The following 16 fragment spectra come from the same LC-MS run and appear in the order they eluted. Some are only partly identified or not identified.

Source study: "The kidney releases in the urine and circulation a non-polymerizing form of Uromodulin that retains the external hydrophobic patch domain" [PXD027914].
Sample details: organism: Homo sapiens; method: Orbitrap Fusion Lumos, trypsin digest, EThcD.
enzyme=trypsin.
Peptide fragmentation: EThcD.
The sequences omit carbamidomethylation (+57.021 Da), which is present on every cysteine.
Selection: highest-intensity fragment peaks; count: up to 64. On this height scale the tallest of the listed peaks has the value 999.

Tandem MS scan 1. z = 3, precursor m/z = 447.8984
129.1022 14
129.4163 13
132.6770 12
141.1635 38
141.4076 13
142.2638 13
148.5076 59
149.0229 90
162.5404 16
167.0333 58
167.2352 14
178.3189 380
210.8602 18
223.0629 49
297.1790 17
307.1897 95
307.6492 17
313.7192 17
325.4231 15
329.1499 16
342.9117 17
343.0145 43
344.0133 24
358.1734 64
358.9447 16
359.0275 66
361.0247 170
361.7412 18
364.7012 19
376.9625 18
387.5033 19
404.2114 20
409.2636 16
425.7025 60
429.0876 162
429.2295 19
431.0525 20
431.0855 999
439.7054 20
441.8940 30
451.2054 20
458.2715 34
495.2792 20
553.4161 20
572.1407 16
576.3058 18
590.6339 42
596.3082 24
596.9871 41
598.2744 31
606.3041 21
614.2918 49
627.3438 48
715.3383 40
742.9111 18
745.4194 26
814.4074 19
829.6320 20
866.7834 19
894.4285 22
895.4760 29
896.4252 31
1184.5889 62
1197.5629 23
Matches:
  KNPTSVTFYER - high, 90%
Mass error: +0.7 ppm | Bonds covered: 7 of 10 | Stretches of unproven order: N2-T4, Y9-E10
Fragment assignments: {"y(4)^2": 307.6492, "y(5)^2": 358.1734, "b(7)^2": 364.7012, "b(8)-H2O^2": 429.2295, "p-H2O^3": 441.8940, "z(3)": 451.2054, "c(4)": 458.2715, "z(4)": 598.2744, "y(4)": 614.2918, "b(6)": 627.3438, "y(5)": 715.3383, "c(7)": 745.4194, "y(6)": 814.4074, "c(10)": 1184.5889, "z(10)": 1197.5629}

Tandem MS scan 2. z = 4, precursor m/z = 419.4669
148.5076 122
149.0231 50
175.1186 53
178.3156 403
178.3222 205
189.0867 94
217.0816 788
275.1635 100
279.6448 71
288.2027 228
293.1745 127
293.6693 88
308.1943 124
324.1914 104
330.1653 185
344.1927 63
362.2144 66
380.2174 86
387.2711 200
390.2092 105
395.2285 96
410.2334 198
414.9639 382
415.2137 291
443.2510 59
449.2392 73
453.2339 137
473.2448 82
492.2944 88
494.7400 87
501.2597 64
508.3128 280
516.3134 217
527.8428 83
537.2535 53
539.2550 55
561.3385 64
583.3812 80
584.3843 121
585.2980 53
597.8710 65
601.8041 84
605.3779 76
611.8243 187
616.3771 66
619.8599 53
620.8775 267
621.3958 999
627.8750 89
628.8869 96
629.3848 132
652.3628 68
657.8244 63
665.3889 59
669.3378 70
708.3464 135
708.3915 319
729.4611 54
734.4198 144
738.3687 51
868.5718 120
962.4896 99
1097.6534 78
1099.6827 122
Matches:
  SRTQLTEEIFDHAK - very high, 99%
Mass error: +0.7 ppm | Bonds covered: 8 of 13 | Stretches of unproven order: S1-R2, I9-F10, H12-K14
Fragment assignments: {"b(5)^2": 293.6693, "y(8)^3": 330.1653, "b(6)^2": 344.1927, "c(3)": 362.2144, "p-H2O^4": 414.9639, "p-NH3^4": 415.2137, "b(4)": 473.2448, "y(8)^2": 494.7400, "z(9)^2": 537.2535, "y(10)^2": 601.8041, "c(10)^2": 611.8243, "z(11)^2": 657.8244, "c(11)^2": 669.3378, "z(12)^2": 708.3464, "c(8)": 962.4896}
Apparently also in the isolation window: SEILTFK [z=2] - b(2) 217.0816, y(3) 395.2285, b(4) 443.2510, y(4) 508.3128, y(5) 621.3958

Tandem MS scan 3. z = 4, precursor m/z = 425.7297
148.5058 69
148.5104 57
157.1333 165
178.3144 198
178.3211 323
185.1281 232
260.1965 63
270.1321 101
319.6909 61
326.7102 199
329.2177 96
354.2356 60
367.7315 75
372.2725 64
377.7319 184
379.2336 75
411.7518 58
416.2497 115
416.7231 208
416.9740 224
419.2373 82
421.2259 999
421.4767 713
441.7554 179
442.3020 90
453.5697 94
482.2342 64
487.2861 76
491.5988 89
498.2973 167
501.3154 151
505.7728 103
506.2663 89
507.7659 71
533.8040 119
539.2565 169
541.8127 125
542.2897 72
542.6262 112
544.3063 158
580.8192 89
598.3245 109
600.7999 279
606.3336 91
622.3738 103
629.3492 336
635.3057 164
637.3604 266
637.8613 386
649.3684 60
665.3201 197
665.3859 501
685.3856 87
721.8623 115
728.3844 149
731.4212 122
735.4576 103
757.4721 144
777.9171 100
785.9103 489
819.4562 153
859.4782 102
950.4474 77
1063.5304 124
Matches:
  EVLM[+15.9949]ESIDIHELKK - very high, 99%
Mass error: +2.0 ppm | Bonds covered: 13 of 13 | Stretches of unproven order: none
Fragment assignments: {"z(2)+H": 260.1965, "z(5)^2": 319.6909, "z(3)": 372.2725, "p-H2O^4": 421.2259, "p-H2O^4+i": 421.4767, "y(7)^2": 441.7554, "y(11)^3": 453.5697, "y(8)^2": 498.2973, "z(4)": 501.3154, "c(4)": 506.2663, "z(9)^2": 533.8040, "y(9)^2": 541.8127, "z(10)^2": 598.3245, "c(10)^2": 600.7999, "y(10)^2": 606.3336, "c(5)": 635.3057, "y(5)-NH3": 637.3604, "c(11)^2": 665.3201, "c(12)^2": 721.8623, "z(12)^2": 728.3844, "z(13)^2": 777.9171, "c(13)^2": 785.9103, "c(8)": 950.4474, "c(9)": 1063.5304}

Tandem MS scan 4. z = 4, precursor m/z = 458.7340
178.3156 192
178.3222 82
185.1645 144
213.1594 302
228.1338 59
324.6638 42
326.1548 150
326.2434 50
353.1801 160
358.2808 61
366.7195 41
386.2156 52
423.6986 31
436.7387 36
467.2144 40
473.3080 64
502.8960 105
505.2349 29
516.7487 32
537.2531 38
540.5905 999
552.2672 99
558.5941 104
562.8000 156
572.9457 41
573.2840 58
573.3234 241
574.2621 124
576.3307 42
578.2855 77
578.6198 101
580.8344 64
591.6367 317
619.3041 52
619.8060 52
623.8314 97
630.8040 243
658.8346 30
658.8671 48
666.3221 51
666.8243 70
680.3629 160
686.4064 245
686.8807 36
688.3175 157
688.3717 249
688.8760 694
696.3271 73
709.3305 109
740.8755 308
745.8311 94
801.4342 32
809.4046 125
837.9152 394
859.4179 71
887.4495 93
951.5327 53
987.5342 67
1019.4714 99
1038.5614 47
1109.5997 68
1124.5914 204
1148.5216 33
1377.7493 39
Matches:
  VLIDDLDVSHQPMHGR - very high, 99%
Mass error: +1.2 ppm | Bonds covered: 13 of 15 | Stretches of unproven order: Q11-M13
Fragment assignments: {"a(2)": 185.1645, "b(2)": 213.1594, "b(3)": 326.2434, "z(3)": 353.1801, "z(7)^2": 423.6986, "z(8)^2": 467.2144, "y(13)^3": 502.8960, "z(9)^2": 516.7487, "y(14)^3": 540.5905, "c(10)^2": 562.8000, "z(15)^3": 572.9457, "z(15)^3+i": 573.2840, "c(5)": 573.3234, "z(10)^2": 574.2621, "y(15)^3": 578.2855, "y(15)^3+i": 578.6198, "z(11)^2": 630.8040, "c(6)": 686.4064, "z(12)^2": 688.3175, "y(12)^2": 696.3271, "z(6)": 709.3305, "c(13)^2": 740.8755, "z(13)^2": 745.8311, "c(7)": 801.4342, "c(14)^2": 809.4046, "c(15)^2": 837.9152, "c(9)": 987.5342, "c(10)": 1124.5914, "z(10)+H": 1148.5216}

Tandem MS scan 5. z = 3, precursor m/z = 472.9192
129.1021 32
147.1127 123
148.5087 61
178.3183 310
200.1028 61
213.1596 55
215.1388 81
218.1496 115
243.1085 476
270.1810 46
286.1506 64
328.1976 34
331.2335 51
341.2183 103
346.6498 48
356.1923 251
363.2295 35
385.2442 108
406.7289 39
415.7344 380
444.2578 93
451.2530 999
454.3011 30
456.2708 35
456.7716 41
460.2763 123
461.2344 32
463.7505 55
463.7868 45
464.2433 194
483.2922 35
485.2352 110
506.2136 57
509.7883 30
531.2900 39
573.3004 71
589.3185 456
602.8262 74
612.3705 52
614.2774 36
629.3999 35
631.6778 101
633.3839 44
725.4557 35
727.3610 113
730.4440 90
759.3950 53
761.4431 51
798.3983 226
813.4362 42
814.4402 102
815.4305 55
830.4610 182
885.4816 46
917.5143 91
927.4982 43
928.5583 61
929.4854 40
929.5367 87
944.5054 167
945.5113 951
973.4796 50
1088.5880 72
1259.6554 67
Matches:
  IKADALLWCNGR - high, 90%
Mass error: +1.0 ppm | Bonds covered: 6 of 11 | Stretches of unproven order: I1-D4, A5-L6, N10-G11
Fragment assignments: {"y(5)^2": 346.6498, "b(7)^2": 363.2295, "b(8)^2": 456.2708, "b(8)^2+i": 456.7716, "y(4)": 506.2136, "b(6)": 612.3705, "c(6)": 629.3999, "b(7)": 725.4557, "c(8)": 928.5583, "z(8)": 973.4796, "c(9)": 1088.5880, "c(11)": 1259.6554}

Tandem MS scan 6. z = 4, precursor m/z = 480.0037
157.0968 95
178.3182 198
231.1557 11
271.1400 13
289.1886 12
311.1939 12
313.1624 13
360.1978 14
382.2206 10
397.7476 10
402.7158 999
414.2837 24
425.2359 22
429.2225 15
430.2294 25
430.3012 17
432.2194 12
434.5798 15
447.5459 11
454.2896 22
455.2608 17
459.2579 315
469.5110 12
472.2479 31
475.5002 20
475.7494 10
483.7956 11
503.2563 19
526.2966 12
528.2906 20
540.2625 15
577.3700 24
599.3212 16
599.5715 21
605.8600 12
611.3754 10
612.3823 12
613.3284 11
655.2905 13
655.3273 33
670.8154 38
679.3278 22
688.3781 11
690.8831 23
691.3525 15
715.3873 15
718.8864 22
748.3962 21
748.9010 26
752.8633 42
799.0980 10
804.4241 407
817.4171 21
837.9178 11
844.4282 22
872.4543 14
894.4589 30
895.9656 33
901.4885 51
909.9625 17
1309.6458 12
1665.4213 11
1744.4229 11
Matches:
  RGEEVHMLTTGEFAVLK - high, 90%
Mass error: +1.6 ppm | Bonds covered: 8 of 16 | Stretches of unproven order: R1-G2, V5-T10, G11-E12, A14-V15
Fragment assignments: {"c(2)": 231.1557, "y(5)^2": 289.1886, "c(3)": 360.1978, "y(7)^2": 382.2206, "z(4)": 414.2837, "y(4)": 430.3012, "b(12)^3": 447.5459, "p-H2O^4": 475.5002, "p-NH3^4": 475.7494, "y(5)": 577.3700, "b(12)^2": 670.8154, "c(12)^2": 679.3278, "z(13)^2": 715.3873, "c(13)^2": 752.8633, "c(15)^2": 837.9178, "z(15)^2": 844.4282, "c(16)^2": 894.4589}

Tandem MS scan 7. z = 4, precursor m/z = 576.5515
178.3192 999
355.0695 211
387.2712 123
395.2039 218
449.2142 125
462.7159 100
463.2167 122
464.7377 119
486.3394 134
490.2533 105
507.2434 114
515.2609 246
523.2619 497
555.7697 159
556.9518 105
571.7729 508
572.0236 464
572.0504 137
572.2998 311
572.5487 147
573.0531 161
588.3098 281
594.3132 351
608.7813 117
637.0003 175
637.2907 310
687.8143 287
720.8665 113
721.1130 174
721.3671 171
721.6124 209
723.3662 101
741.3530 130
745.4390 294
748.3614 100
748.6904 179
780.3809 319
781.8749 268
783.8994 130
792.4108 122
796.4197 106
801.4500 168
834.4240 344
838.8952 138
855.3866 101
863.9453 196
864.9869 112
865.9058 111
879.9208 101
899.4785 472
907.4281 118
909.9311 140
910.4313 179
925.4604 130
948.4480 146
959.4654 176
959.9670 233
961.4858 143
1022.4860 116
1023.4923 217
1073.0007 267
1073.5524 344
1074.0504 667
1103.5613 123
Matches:
  KIQVAMGDVTHVASETIQGYR - high, 90%
Mass error: +1.3 ppm | Bonds covered: 9 of 20 | Stretches of unproven order: K1-I2, A5-G7, D8-E15, G19-Y20
Fragment assignments: {"c(3)": 387.2712, "y(3)": 395.2039, "c(4)": 486.3394, "z(4)": 507.2434, "y(4)": 523.2619, "p-H2O^4": 572.0504, "p-H2O^4+i": 572.2998, "p-H2O^4+2i": 572.5487, "b(17)^3": 594.3132, "b(18)^3": 637.0003, "c(7)": 745.4390, "z(14)^2": 780.3809, "b(15)^2": 783.8994, "c(15)^2": 792.4108, "b(16)^2": 834.4240, "c(17)^2": 899.4785, "z(17)^2": 909.9311, "z(17)^2+i": 910.4313, "z(18)^2": 959.4654, "z(18)^2+i": 959.9670, "z(19)^2": 1023.4923, "c(20)^2": 1073.5524, "c(20)^2+i": 1074.0504}

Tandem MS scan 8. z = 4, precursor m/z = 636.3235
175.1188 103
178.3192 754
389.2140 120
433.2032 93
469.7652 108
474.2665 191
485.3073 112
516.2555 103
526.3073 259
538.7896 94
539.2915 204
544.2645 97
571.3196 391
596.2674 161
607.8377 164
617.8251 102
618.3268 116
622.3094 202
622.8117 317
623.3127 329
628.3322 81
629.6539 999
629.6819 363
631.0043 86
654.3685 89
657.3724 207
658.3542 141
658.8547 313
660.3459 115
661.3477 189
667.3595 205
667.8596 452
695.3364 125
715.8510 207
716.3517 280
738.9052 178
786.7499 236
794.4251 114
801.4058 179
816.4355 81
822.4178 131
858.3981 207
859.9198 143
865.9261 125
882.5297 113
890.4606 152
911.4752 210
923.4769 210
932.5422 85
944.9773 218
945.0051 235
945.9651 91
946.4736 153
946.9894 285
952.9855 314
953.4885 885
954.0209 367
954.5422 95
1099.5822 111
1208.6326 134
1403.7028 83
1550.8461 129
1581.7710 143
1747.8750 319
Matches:
  M[+15.9949]GNLAFLGSHSVNGVSGLHTQLMR - low, 45%
  MGNLAFLGSHSVNGVSGLHTQLM[+15.9949]R - very low, 15%
These differ only in where the modification sits.
Fragment assignments for the first candidate: {"y(1)": 175.1188, "y(10)^2": 571.3196, "y(17)^2": 890.4606, "y(18)^2": 946.9894}

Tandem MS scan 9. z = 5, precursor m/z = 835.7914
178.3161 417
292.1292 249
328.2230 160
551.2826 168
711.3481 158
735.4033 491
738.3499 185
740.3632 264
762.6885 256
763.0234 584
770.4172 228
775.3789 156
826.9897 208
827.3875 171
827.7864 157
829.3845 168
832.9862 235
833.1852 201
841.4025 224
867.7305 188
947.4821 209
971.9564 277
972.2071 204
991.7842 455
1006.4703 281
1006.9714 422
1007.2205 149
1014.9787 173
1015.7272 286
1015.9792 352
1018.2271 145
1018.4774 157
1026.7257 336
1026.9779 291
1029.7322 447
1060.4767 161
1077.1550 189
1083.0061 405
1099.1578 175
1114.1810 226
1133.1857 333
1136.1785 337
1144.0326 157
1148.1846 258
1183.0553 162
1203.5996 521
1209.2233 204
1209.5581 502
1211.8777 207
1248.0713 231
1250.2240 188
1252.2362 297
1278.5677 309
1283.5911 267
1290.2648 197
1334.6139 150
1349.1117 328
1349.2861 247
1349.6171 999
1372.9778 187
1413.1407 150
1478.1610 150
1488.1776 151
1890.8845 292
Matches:
  YQLEAIDPQAGEPFNAEHHQAMAMQESHDLEPNSVIK - high, 90%
Mass error: +1.1 ppm | Bonds covered: 17 of 36 | Stretches of unproven order: Y1-Q2, A5-I6, D7-P8, Q9-G11, E12-N15, A16-E17, Q20-M22, E26-L30, E31-S34, V35-I36
Fragment assignments: {"b(2)": 292.1292, "c(4)": 551.2826, "c(6)": 735.4033, "z(13)^2": 740.3632, "z(20)^3": 762.6885, "z(20)^3+i": 763.0234, "z(7)": 770.4172, "z(22)^3": 829.3845, "z(15)^2": 841.4025, "c(8)": 947.4821, "z(26)^3": 991.7842, "z(18)^2": 1006.4703, "z(18)^2+i": 1006.9714, "z(29)^3": 1077.1550, "y(19)^2": 1083.0061, "c(30)^3": 1136.1785, "c(11)": 1203.5996, "z(33)^3": 1209.2233, "z(33)^3+i": 1209.5581, "c(22)^2": 1248.0713, "z(34)^3": 1252.2362, "c(34)^3": 1278.5677, "c(23)^2": 1283.5911, "c(24)^2": 1349.1117, "c(36)^3": 1349.2861, "c(36)^3+i": 1349.6171, "c(25)^2": 1413.1407, "c(17)": 1890.8845}

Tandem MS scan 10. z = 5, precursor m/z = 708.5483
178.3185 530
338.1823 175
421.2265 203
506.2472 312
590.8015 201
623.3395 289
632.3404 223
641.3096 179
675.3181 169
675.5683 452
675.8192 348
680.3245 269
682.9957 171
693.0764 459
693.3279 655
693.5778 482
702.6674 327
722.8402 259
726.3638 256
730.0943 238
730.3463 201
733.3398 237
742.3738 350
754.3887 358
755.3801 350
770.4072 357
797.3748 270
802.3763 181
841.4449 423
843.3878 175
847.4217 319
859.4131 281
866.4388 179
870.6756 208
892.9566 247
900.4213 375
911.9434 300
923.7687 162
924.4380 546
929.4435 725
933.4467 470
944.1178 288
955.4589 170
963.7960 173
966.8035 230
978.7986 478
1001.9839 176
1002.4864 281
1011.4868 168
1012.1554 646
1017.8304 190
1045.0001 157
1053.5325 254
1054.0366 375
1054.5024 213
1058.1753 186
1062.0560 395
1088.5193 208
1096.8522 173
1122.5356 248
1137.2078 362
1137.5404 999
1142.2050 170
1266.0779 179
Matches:
  VHDHHVSITHDGVEIESHDVEDPLAFVETFK - high, 90%
Mass error: +7.1 ppm | Bonds covered: 15 of 30 | Stretches of unproven order: V1-H4, H5-V6, S7-H10, D11-V13, E14-I15, D19-E21, D22-L24, T29-F30
Fragment assignments: {"y(7)^2": 421.2265, "c(4)": 506.2472, "c(10)^2": 590.8015, "y(5)": 623.3395, "c(18)^3": 682.9957, "c(13)^2": 726.3638, "c(6)": 742.3738, "z(6)": 754.3887, "y(13)^2": 755.3801, "y(6)": 770.4072, "c(21)^3": 797.3748, "y(7)": 841.4449, "c(15)^2": 847.4217, "z(15)^2": 859.4131, "c(16)^2": 911.9434, "b(25)^3": 923.7687, "c(25)^3": 929.4435, "z(25)^3": 933.4467, "c(17)^2": 955.4589, "c(27)^3": 1011.4868, "z(27)^3": 1012.1554, "z(18)^2": 1045.0001, "c(28)^3": 1054.5024, "c(30)^3": 1137.2078, "c(30)^3+i": 1137.5404}

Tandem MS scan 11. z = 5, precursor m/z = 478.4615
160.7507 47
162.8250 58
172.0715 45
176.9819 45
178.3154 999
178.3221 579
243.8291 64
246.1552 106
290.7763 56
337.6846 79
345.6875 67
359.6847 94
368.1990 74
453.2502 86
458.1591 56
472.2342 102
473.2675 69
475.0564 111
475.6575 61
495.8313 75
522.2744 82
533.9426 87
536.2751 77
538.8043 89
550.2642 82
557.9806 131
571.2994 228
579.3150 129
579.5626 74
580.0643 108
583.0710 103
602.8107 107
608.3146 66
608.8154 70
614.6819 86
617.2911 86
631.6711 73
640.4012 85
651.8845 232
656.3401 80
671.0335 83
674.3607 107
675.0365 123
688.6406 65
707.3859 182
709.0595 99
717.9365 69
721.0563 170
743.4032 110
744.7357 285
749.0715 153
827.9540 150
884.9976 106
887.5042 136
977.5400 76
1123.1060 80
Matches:
  QHPGQGIGLAVVKDIIESYHAR - high, 90%
Mass error: +0.1 ppm | Bonds covered: 9 of 21 | Stretches of unproven order: Q1-I7, G8-L9, I15-E17, S18-Y19, A21-R22
Fragment assignments: {"y(2)": 246.1552, "b(7)^2": 359.6847, "c(7)^2": 368.1990, "c(9)^2": 453.2502, "c(14)^3": 473.2675, "p-NH3^5": 475.0564, "z(10)^2": 608.3146, "z(10)^2+i": 608.8154, "z(5)": 617.2911, "c(13)^2": 651.8845, "c(19)^3": 675.0365, "z(12)^2": 707.3859, "z(15)^2": 827.9540}

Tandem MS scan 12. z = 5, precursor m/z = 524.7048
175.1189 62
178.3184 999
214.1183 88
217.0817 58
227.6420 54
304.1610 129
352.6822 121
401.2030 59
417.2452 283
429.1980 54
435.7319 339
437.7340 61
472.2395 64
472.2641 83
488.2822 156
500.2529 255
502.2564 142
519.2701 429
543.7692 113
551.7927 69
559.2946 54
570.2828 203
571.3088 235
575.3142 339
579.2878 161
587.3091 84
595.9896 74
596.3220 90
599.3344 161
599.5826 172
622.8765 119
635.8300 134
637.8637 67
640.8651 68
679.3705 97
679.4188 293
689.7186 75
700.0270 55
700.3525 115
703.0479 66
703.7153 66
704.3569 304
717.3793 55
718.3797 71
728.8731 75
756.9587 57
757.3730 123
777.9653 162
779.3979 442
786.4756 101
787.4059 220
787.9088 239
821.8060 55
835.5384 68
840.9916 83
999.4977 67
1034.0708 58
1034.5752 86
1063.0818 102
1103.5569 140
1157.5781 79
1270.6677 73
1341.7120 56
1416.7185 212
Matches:
  LLILDLHQEPLLHQEAWGLKPR - moderate, 70%
  LLLLDLHQEPLLHQEAWGLKPR - very low, 10%
I/L variants: identical fragment masses.
Fragment assignments for the first candidate: {"y(1)": 175.1189, "z(15)^3": 595.9896, "z(15)^3+i": 596.3220, "z(17)^3": 679.3705, "c(17)^3": 689.7186, "b(18)^3": 703.0479, "c(7)": 835.5384, "c(14)^2": 840.9916, "c(17)^2": 1034.0708, "c(17)^2+i": 1034.5752}
Apparently also in the isolation window: TDALAVEGLESALER [z=3] - b(2) 217.0817, y(2) 304.1610, b(4) 401.2030, y(3) 417.2452, b(5) 472.2395, y(4) 488.2822, b(6) 571.3088, y(5) 575.3142, b(7) 700.3525, y(6) 704.3569, b(8) 757.3730, b(10) 999.4977

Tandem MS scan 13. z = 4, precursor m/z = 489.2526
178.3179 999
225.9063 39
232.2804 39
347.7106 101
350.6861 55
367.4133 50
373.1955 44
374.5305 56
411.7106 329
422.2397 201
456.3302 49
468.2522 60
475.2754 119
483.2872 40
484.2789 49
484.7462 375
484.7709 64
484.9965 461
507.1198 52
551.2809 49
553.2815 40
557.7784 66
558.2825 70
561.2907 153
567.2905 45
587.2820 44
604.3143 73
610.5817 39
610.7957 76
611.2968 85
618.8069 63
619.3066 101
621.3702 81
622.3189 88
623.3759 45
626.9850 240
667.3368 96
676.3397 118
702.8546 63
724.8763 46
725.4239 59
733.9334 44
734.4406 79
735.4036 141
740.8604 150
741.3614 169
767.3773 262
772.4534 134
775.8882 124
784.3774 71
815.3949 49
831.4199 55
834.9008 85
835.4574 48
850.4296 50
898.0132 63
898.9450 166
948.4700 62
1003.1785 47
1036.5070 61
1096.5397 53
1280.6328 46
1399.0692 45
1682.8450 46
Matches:
  EFKEALDWLMAESTKR - high, 90%
Mass error: +7.5 ppm | Bonds covered: 14 of 15 | Stretches of unproven order: E1-F2
Fragment assignments: {"b(6)-H2O^2": 350.6861, "y(9)^3": 374.5305, "y(7)^2": 411.7106, "c(3)": 422.2397, "y(8)^2": 468.2522, "z(4)": 475.2754, "p-H2O^4": 484.7462, "p-NH3^4": 484.9965, "c(4)": 551.2809, "z(9)^2": 553.2815, "b(9)-H2O^2": 557.7784, "b(9)-H2O^2+i": 558.2825, "y(9)^2": 561.2907, "b(5)-H2O": 587.2820, "z(5)": 604.3143, "z(10)^2": 610.7957, "z(10)^2+i": 611.2968, "y(10)^2": 618.8069, "c(5)": 622.3189, "z(11)^2": 667.3368, "c(11)^2": 676.3397, "z(12)^2": 702.8546, "c(6)": 735.4036, "c(12)^2": 740.8604, "c(12)^2+i": 741.3614, "z(13)^2": 767.3773, "c(13)^2": 784.3774, "b(7)-H2O": 815.3949, "z(14)^2": 831.4199, "c(14)^2": 834.9008, "c(7)": 850.4296, "c(15)^2": 898.9450, "c(8)": 1036.5070, "c(10)": 1280.6328}

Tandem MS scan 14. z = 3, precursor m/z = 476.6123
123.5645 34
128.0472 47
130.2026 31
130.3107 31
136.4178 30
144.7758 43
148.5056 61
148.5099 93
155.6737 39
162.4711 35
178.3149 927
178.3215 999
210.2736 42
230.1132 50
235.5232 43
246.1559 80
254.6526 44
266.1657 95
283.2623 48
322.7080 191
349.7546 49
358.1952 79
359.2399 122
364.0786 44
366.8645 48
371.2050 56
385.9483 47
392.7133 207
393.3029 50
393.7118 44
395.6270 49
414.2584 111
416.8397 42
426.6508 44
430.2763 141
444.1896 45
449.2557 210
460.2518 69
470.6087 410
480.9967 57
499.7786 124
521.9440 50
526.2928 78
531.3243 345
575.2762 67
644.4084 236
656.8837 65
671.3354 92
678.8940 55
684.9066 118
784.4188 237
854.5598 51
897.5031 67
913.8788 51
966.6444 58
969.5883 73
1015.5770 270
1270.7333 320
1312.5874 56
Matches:
  TQVNDLLLTALAR - very high, 99%
Mass error: +0.5 ppm | Bonds covered: 10 of 12 | Stretches of unproven order: T1-Q2, V3-N4
Fragment assignments: {"b(2)": 230.1132, "y(2)": 246.1559, "y(5)^2": 266.1657, "y(6)^2": 322.7080, "y(3)": 359.2399, "z(4)": 414.2584, "y(4)": 430.2763, "c(4)": 460.2518, "p-H2O^3": 470.6087, "y(5)": 531.3243, "c(5)": 575.2762, "y(6)": 644.4084, "b(6)": 671.3354, "b(7)": 784.4188, "z(8)": 854.5598, "b(8)": 897.5031, "z(9)": 969.5883, "c(9)": 1015.5770, "c(12)": 1270.7333}

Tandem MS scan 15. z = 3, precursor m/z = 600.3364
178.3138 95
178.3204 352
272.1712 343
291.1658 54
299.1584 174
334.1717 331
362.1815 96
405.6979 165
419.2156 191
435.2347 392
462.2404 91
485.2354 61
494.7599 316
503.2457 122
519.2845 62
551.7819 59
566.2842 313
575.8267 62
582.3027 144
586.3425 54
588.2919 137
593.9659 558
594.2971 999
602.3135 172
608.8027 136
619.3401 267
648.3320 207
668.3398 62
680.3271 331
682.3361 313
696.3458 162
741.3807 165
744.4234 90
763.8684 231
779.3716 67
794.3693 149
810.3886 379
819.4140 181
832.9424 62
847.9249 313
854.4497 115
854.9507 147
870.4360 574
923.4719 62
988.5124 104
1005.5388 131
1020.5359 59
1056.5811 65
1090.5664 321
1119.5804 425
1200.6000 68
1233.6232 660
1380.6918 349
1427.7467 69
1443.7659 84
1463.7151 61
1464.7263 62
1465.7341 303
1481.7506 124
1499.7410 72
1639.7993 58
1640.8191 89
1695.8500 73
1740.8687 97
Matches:
  GAVKELEELLDALKDR - low, 60%
Fragment assignments: {"b(6)-NH3^2": 291.1658, "z(5)": 586.3425, "c(7)": 744.4234, "z(9)": 1056.5811, "z(12)": 1427.7467, "y(12)": 1443.7659}

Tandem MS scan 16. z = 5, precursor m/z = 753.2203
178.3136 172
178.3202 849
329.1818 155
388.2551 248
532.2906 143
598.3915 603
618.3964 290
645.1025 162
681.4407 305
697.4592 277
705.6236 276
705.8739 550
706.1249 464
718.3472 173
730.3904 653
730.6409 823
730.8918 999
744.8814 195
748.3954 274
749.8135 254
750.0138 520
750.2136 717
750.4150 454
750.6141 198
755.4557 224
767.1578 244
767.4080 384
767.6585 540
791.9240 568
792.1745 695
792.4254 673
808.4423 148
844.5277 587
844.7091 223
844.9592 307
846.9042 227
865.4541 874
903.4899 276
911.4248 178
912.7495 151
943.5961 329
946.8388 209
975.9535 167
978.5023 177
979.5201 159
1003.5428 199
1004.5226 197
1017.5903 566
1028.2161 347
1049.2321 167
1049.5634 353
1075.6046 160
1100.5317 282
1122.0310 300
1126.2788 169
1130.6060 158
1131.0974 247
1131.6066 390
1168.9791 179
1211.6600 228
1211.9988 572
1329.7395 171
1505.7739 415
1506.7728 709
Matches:
  VKPIYHSTYTGRPPDEPAILGVALNEVFVPILQK - high, 90%
Mass error: +2.5 ppm | Bonds covered: 11 of 33 | Stretches of unproven order: V1-Y5, S7-D15, E16-P17, A18-E26, P30-I31
Fragment assignments: {"y(3)": 388.2551, "y(5)": 598.3915, "c(5)": 618.3964, "z(6)": 681.4407, "y(6)": 697.4592, "p-NH3^5": 749.8135, "p-NH3^5+i": 750.0138, "p-NH3^5+2i": 750.2136, "p-NH3^5+3i": 750.4150, "c(6)": 755.4557, "y(7)": 844.5277, "c(15)^2": 865.4541, "y(8)": 943.5961, "c(17)^2": 978.5023, "z(28)^3": 1003.5428, "z(19)^2": 1017.5903, "c(28)^3": 1028.2161, "z(29)^3": 1049.2321, "z(29)^3+i": 1049.5634, "c(32)^3": 1168.9791, "c(33)^3": 1211.6600, "c(33)^3+i": 1211.9988}